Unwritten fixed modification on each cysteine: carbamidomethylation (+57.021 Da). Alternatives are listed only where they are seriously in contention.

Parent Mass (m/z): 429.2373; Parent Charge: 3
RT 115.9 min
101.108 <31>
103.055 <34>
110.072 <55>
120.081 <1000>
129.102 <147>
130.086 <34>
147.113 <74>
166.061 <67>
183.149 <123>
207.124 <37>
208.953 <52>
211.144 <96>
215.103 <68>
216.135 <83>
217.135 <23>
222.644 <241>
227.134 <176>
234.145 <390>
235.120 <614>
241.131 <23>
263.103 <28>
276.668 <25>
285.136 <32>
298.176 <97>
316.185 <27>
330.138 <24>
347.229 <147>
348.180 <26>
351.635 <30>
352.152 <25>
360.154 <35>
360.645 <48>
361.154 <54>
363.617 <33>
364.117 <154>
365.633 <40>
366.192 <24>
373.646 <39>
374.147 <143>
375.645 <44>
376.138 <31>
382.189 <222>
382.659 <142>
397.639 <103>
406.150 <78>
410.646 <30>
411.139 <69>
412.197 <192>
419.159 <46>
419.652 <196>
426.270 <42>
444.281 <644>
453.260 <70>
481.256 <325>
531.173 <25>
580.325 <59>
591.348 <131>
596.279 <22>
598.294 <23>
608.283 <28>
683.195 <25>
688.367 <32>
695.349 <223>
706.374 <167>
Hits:
- PHFVVDFPLSK [99%]
Chemical formula: C63H92N14O15
Calculated monoisotopic mass: 1284.6867 Da
Mass error: +2.6 ppm
Backbone bonds with an ion: 9 of 10
Measured neutral mass: 1284.690 Da
Cleavage: one end was not made by the enzyme
Residues whose order the peaks leave open: P1-H2
Peak labels: y1 (147.11), y2 (234.15), y3 (347.23), y4 (444.28), y4²⁺ (222.64), y5 (591.35), y6 (706.37), b2 (235.12), b3 (382.19), b4 (481.26), b4²⁺ (241.13), b5 (580.33), b6 (695.35), b6²⁺ (348.18), y1-H2O (129.10), y1-NH3 (130.09), y2-H2O (216.14), y4-H2O (426.27), y6-H2O (688.37), a2 (207.12), a4 (453.26), int(PL-CO) (183.15), int(PL) (211.14), int(VD) (215.10), int(DF) (263.10), int(HF) (285.14), int(PLS) (298.18), int(DFP) (360.15), immonium K (101.11), immonium H (110.07), immonium F (120.08)

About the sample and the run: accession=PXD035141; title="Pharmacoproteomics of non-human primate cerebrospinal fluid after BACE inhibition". Sample: Macaca mulatta. For digestion, trypsin was used. Acquired on Q Exactive with HCD.